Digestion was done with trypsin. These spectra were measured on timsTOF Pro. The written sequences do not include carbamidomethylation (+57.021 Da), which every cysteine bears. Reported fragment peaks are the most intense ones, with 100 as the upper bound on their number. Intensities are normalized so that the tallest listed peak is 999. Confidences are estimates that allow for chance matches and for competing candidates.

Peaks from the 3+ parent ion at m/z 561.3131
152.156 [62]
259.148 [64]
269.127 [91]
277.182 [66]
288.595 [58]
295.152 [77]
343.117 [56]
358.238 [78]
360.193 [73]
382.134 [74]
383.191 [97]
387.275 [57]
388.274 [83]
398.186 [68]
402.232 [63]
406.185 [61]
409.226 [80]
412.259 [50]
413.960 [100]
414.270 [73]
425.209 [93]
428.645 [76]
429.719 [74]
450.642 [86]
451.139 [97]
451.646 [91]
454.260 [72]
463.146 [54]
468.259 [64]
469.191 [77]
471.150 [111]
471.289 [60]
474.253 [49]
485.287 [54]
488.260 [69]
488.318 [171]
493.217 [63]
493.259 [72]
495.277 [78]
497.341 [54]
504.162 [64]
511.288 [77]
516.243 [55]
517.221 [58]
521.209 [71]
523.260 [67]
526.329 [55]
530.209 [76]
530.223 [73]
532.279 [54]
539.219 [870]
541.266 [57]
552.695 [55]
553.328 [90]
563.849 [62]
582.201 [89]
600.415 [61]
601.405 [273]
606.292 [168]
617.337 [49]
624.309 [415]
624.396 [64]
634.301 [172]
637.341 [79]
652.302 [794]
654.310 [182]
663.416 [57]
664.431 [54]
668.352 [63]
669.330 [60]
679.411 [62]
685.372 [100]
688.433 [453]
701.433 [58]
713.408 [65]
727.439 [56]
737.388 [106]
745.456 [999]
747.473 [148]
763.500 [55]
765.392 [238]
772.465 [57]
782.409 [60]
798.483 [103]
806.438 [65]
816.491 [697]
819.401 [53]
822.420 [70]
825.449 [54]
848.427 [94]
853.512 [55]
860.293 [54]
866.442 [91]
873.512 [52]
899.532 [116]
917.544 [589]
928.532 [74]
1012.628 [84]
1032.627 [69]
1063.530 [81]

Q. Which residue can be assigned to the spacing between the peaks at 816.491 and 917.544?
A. Gap 101.053: threonine (T), residue mass 101.048.

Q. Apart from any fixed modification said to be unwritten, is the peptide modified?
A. No.

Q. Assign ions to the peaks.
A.
387.275,y3
488.318,y4
601.405,y5
688.433,y6
745.456,y7
816.491,y8
917.544,y9
539.219,b5
652.302,b6
765.392,b7
383.191,b7²⁺
866.442,b8
541.266,b11²⁺
471.289,y4-NH3
727.439,y7-H2O
798.483,y8-H2O
899.532,y9-H2O
1012.628,y10-H2O
563.849,y11-NH3²⁺
713.408,y14-H2O²⁺
406.185,b4-H2O
521.209,b5-H2O
634.301,b6-H2O
848.427,b8-H2O
425.209,b8-NH3²⁺
1063.530,b11-H2O
624.309,a6
737.388,a7

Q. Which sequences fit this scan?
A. HTGQDLITAGSLTVIR
Conf.: 0.99
Also possible: none in contention

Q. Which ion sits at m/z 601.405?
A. Ion: y5. m/z: 601.405. Corresponds to the last 5 residues (LTVIR), charge 1+.

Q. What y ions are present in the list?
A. y3, y4, y5, y6, y7, y8 and y9.

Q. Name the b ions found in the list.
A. b5, b6, b7, b8 and b11.